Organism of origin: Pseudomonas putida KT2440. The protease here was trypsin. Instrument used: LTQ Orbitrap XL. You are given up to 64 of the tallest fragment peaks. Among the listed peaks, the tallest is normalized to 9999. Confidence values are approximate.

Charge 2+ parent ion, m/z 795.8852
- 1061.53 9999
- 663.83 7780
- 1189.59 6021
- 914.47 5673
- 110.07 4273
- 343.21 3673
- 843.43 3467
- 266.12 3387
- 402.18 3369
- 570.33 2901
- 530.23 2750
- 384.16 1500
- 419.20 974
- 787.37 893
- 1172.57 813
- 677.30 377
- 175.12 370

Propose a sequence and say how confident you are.
YTHQFASADNIPAR
Reliability: 0.99

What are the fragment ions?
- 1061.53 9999 y10
- 663.83 7780 y12++
- 1189.59 6021 y11
- 914.47 5673 y9
- 110.07 4273 H immonium
- 343.21 3673 y3
- 843.43 3467 y8
- 266.12 3387 int(HQ)
- 402.18 3369 b3
- 570.33 2901 y5
- 530.23 2750 b4
- 384.16 1500 b3-H2O
- 419.20 974 none
- 787.37 893 precursor-NH3++
- 1172.57 813 y11-NH3
- 677.30 377 b5
- 175.12 370 y1

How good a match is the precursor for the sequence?
The calculated m/z comes out at 795.8866, for an error of -1.8 ppm.